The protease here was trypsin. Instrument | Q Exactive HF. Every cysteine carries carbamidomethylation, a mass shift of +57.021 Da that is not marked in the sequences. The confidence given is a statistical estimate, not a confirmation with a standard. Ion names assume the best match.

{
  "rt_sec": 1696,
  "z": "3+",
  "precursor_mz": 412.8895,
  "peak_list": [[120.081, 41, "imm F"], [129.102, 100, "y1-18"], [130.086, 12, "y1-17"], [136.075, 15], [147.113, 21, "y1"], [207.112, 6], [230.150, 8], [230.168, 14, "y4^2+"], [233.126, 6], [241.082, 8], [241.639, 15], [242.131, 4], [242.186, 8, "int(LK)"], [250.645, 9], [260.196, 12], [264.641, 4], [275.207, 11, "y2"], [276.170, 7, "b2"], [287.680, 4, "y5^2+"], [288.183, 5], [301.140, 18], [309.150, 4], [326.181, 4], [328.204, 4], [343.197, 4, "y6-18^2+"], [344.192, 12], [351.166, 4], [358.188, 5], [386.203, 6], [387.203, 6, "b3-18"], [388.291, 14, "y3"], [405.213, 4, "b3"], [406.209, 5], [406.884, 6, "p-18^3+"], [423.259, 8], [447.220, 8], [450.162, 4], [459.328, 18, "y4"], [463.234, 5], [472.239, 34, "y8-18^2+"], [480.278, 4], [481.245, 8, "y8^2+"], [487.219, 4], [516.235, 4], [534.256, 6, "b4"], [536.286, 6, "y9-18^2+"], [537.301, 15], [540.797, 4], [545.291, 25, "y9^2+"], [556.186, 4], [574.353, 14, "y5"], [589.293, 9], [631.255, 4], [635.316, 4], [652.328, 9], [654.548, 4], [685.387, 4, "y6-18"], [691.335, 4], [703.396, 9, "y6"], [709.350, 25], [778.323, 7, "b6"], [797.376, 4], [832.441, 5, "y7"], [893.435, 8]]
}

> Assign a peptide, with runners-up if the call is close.
FKEEEDALKK [highly likely, 90%]
Apparently also in the isolation window: TKNPSGDGGYLK [z=3] - 230.150 is b2 | 260.196 is y2 | 344.192 is b3 | 423.259 is y3 | 480.278 is y4 | 537.301 is y5 | 652.328 is y6 | 709.350 is y7 | 893.435 is y9